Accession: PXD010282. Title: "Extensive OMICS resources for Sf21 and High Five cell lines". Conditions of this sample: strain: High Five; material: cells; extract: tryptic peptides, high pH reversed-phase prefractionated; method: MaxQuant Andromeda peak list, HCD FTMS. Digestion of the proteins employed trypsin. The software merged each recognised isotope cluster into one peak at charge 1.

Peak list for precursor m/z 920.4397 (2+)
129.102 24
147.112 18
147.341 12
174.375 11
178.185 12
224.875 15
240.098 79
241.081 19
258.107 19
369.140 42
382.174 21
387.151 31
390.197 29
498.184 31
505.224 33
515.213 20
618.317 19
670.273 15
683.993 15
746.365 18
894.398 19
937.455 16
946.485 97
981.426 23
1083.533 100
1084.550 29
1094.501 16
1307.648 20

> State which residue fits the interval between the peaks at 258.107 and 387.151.
Gap of 129.044 observed, consistent with residue mass 129.043 for glutamate (E).

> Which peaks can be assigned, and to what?
1083.533 → y9
946.485 → y8
240.098 → b2-H2O
369.140 → b3-H2O
505.224 → y4
498.184 → b4-H2O
387.151 → b3
390.197 → y3
129.102 → y1-H2O
981.426 → b8
1307.648 → y11-NH3
618.317 → y5
894.398 → b7
241.081 → b2-NH3
258.107 → b2
746.365 → y6
147.112 → y1
1094.501 → b9

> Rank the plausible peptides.
EQEEQIHSLQLDNEK - 99%

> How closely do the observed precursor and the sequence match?
The expected m/z is 920.4396, making the error +0.1 ppm.

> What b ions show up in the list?
b2, b3, b7, b8 and b9.

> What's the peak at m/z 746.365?
For m/z 746.365, the assignment is y6: the last 6 residues (QLDNEK), charge 1+.